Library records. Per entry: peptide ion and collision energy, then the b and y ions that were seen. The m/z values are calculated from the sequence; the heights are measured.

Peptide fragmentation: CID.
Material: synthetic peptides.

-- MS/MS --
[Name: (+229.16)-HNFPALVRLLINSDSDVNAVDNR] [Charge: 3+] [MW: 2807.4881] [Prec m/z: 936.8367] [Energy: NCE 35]
| Ion m/z | Relative (%) | Annotation |
| :--- | :--- | :--- |
| 289.162 | 12 | y2 |
| 344.672 | 1 | y6²⁺ |
| 367.229 | 4 | b1 |
| 404.189 | 2 | y3 |
| 455.261 | 3 | b6²⁺ |
| 481.272 | 5 | b2 |
| 503.257 | 1 | y4 |
| 504.795 | 2 | b7²⁺ |
| 574.294 | 9 | y5 |
| 582.846 | 5 | b8²⁺ |
| 596.265 | 1 | y11²⁺ |
| 628.340 | 9 | b3 |
| 639.388 | 3 | b9²⁺ |
| 653.287 | 1 | y12²⁺ |
| 688.337 | 5 | y6 |
| 695.930 | 3 | b10²⁺ |
| 709.829 | 2 | y13²⁺ |
| 752.472 | 6 | b11²⁺ |
| 766.371 | 3 | y14²⁺ |
| 787.406 | 27 | y7 |
| 796.430 | 3 | b5 |
| 809.493 | 6 | b12²⁺ |
| 822.913 | 4 | y15²⁺ |
| 853.009 | 3 | b13²⁺ |
| 900.964 | 36 | y16²⁺ |
| 902.433 | 14 | y8 |
| 909.514 | 26 | b6 |
| 910.523 | 76 | b14²⁺ |
| 950.498 | 3 | y17²⁺ |
| 954.039 | 3 | b15²⁺ |
| 989.465 | 23 | y9 |
| 1007.040 | 3 | y18²⁺ |
| 1008.583 | 4 | b7 |
| 1011.552 | 53 | b16²⁺ |
| 1042.558 | 2 | y19²⁺ |
| 1061.086 | 4 | b17²⁺ |
| 1091.085 | 14 | y20²⁺ |
| 1104.492 | 6 | y10 |
| 1118.108 | 4 | b18²⁺ |
| 1153.626 | 12 | b19²⁺ |
| 1164.684 | 15 | b8 |
| 1191.524 | 5 | y11 |
| 1203.161 | 5 | b20²⁺ |
| 1221.640 | 23 | y22²⁺ |
| 1260.674 | 100 | b21²⁺ |
| 1277.768 | 1 | b9 |
| 1305.567 | 5 | y12 |
| 1317.696 | 12 | b22²⁺ |
| 1418.651 | 2 | y13 |
| 1503.936 | 1 | b11 |
| 1531.735 | 2 | y14 |
| 1644.819 | 2 | y15 |

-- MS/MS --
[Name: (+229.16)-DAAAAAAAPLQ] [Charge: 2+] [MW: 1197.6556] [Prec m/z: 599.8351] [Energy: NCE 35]
| Ion m/z | Relative (%) | Annotation |
| :--- | :--- | :--- |
| 260.160 | 1 | y2 |
| 345.197 | 3 | b1 |
| 357.213 | 55 | y3 |
| 428.250 | 14 | y4 |
| 487.271 | 1 | b3 |
| 499.287 | 5 | y5 |
| 558.308 | 2 | b4 |
| 570.325 | 3 | y6 |
| 629.346 | 3 | b5 |
| 641.362 | 3 | y7 |
| 700.383 | 7 | b6 |
| 712.399 | 2 | y8 |
| 771.420 | 21 | b7 |
| 783.436 | 2 | y9 |
| 842.457 | 100 | b8 |
| 1052.594 | 5 | b10 |

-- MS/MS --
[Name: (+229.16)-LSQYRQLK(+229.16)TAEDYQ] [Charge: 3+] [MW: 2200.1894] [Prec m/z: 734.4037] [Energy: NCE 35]
| Ion m/z | Relative (%) | Annotation |
| :--- | :--- | :--- |
| 439.258 | 17 | b5²⁺ |
| 558.345 | 17 | b3 |
| 598.822 | 83 | y8²⁺ |
| 625.246 | 67 | y5 |
| 929.978 | 33 | y13²⁺ |
| 946.536 | 100 | b12²⁺ |
| 1028.067 | 33 | b13²⁺ |

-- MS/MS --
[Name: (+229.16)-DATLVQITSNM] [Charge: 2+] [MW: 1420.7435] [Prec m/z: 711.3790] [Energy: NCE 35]
| Ion m/z | Relative (%) | Annotation |
| :--- | :--- | :--- |
| 264.101 | 9 | y2 |
| 345.197 | 19 | b1 |
| 351.133 | 8 | y3 |
| 416.234 | 11 | b2 |
| 452.181 | 28 | y4 |
| 517.282 | 6 | b3 |
| 565.265 | 20 | y5 |
| 630.366 | 28 | b4 |
| 693.324 | 72 | y6 |
| 729.434 | 78 | b5 |
| 792.392 | 11 | y7 |
| 857.493 | 64 | b6 |
| 905.476 | 5 | y8 |
| 970.577 | 100 | b7 |
| 1006.524 | 8 | y9 |
| 1071.625 | 27 | b8 |
| 1077.561 | 16 | y10 |
| 1158.657 | 20 | b9 |

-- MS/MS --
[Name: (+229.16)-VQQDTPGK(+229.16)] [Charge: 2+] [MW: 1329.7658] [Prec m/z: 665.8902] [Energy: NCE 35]
| Ion m/z | Relative (%) | Annotation |
| :--- | :--- | :--- |
| 329.239 | 14 | b1 |
| 376.276 | 69 | y1 |
| 433.297 | 7 | y2 |
| 457.297 | 14 | b2 |
| 530.350 | 45 | y3 |
| 585.356 | 10 | b3 |
| 631.398 | 100 | y4 |
| 700.383 | 100 | b4 |
| 746.425 | 24 | y5 |
| 801.430 | 17 | b5 |
| 874.483 | 14 | y6 |
| 955.505 | 14 | b7 |
| 1002.542 | 21 | y7 |

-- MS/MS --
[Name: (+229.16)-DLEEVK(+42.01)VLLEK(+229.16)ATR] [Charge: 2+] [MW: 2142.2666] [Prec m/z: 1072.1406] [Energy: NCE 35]
| Ion m/z | Relative (%) | Annotation |
| :--- | :--- | :--- |
| 345.197 | 7 | b1 |
| 347.204 | 1 | y3 |
| 458.281 | 16 | b2 |
| 587.324 | 31 | b3 |
| 704.462 | 25 | y4 |
| 714.461 | 18 | y10²⁺ |
| 716.366 | 59 | b4 |
| 778.982 | 5 | y11²⁺ |
| 815.435 | 42 | b5 |
| 833.504 | 20 | y5 |
| 843.504 | 9 | y12²⁺ |
| 900.046 | 100 | y13²⁺ |
| 934.561 | 4 | b12²⁺ |
| 946.588 | 14 | y6 |
| 985.085 | 18 | b13²⁺ |
| 985.540 | 40 | b6 |
| 1059.672 | 34 | y7 |
| 1084.609 | 29 | b7 |
| 1158.741 | 52 | y8 |
| 1197.693 | 25 | b8 |
| 1310.777 | 16 | b9 |
| 1328.846 | 39 | y9 |
| 1427.915 | 23 | y10 |
| 1439.819 | 12 | b10 |
| 1556.957 | 14 | y11 |
| 1686.000 | 10 | y12 |
| 1799.084 | 4 | y13 |
| 1868.115 | 6 | b12 |
| 1969.162 | 8 | b13 |

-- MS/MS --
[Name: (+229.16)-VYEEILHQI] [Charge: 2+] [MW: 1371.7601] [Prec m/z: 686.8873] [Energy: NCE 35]
| Ion m/z | Relative (%) | Annotation |
| :--- | :--- | :--- |
| 260.160 | 2 | y2 |
| 329.239 | 1 | b1 |
| 397.219 | 7 | y3 |
| 492.302 | 1 | b2 |
| 510.303 | 2 | y4 |
| 557.311 | 27 | b7²⁺ |
| 621.345 | 100 | b3 |
| 623.388 | 3 | y5 |
| 750.387 | 8 | b4 |
| 752.430 | 1 | y6 |
| 863.471 | 16 | b5 |
| 976.555 | 39 | b6 |
| 1044.536 | 1 | y8 |
| 1113.614 | 8 | b7 |

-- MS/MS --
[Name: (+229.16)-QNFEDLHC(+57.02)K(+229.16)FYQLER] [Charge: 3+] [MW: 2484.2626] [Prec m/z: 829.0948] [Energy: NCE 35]
| Ion m/z | Relative (%) | Annotation |
| :--- | :--- | :--- |
| 358.229 | 5 | b1 |
| 417.246 | 2 | y3 |
| 472.272 | 8 | b2 |
| 545.304 | 3 | y4 |
| 557.280 | 3 | b7²⁺ |
| 606.851 | 3 | y7²⁺ |
| 619.340 | 6 | b3 |
| 637.295 | 4 | b8²⁺ |
| 686.866 | 25 | y8²⁺ |
| 708.367 | 8 | y5 |
| 748.383 | 10 | b4 |
| 755.395 | 16 | y9²⁺ |
| 811.937 | 100 | y10²⁺ |
| 815.924 | 5 | b9²⁺ |
| 855.436 | 5 | y6 |
| 863.410 | 70 | b5 |
| 869.451 | 12 | y11²⁺ |
| 889.458 | 9 | b10²⁺ |
| 933.972 | 6 | y12²⁺ |
| 970.990 | 9 | b11²⁺ |
| 976.494 | 11 | b6 |
| 1007.506 | 10 | y13²⁺ |
| 1035.019 | 11 | b12²⁺ |
| 1064.528 | 18 | y14²⁺ |
| 1091.561 | 8 | b13²⁺ |
| 1113.553 | 8 | b7 |
| 1156.083 | 34 | b14²⁺ |
| 1212.694 | 3 | y7 |
| 1372.724 | 4 | y8 |
| 1509.783 | 1 | y9 |
| 1622.867 | 1 | y10 |

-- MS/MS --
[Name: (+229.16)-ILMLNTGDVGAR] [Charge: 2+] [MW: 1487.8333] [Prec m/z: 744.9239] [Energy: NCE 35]
| Ion m/z | Relative (%) | Annotation |
| :--- | :--- | :--- |
| 303.178 | 2 | y3 |
| 343.254 | 24 | b1 |
| 402.246 | 88 | y4 |
| 456.338 | 23 | b2 |
| 517.273 | 2 | y5 |
| 574.294 | 3 | y6 |
| 587.379 | 29 | b3 |
| 675.342 | 6 | y7 |
| 700.463 | 19 | b4 |
| 789.385 | 18 | y8 |
| 814.506 | 13 | b5 |
| 902.469 | 23 | y9 |
| 915.553 | 6 | b6 |
| 972.575 | 5 | b7 |
| 1033.510 | 30 | y10 |
| 1087.602 | 100 | b8 |
| 1146.594 | 51 | y11 |
| 1186.670 | 8 | b9 |
| 1243.692 | 3 | b10 |
| 1314.729 | 6 | b11 |